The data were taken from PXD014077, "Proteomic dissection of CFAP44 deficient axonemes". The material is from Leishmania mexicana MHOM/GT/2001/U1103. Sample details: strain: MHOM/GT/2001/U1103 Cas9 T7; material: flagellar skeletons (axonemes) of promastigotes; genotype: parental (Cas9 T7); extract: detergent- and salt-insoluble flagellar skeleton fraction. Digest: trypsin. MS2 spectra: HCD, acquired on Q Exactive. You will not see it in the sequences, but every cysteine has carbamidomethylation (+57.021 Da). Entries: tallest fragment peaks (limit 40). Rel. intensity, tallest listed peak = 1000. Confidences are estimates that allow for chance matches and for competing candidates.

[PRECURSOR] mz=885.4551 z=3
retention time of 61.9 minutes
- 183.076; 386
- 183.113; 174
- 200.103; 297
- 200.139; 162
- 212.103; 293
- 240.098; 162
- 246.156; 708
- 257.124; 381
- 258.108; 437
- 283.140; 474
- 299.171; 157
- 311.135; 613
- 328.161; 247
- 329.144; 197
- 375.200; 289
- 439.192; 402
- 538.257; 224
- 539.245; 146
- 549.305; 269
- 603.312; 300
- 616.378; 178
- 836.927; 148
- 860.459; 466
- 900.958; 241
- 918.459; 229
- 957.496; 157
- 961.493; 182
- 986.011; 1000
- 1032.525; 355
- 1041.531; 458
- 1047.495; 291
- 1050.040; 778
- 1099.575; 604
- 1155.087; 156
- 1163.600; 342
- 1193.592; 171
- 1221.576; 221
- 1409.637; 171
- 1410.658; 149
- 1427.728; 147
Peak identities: y2 (246.156), y3 (375.200), y5 (603.312), y8 (918.459), y9 (1047.495), y14^2 (836.927), y15^2 (900.958), y16^2 (957.496), y17^2 (986.011), y18^2 (1050.040), y19^2 (1099.575), y20^2 (1163.600), b3 (258.108), b4 (329.144), y18-NH3^2 (1041.531), y20-NH3^2 (1155.087), b2-H2O (183.076), b3-H2O (240.098), b4-H2O (311.135), b5-H2O (439.192), b6-H2O (538.257), b6-NH3 (539.245), int AQ (200.103), int GAQ (257.124), int AQV (299.171), int AGAQ (328.161)
Peptide: EAGAQVQGLQEVLQRESVEVEEAR
Estimated probability: 0.99
Modifications: none
Elemental formula: C110H184N34O42
Theoretical neutral mass: 2653.3307 Da
Mass error: +4.8 ppm
Cleavages seen: 13 of 23
From protein: Dynein heavy chain (LMXM_13_1650, E9API9)
Location: 3154-3177
Protein's organism: Leishmania mexicana
Observed mass: 2653.343 Da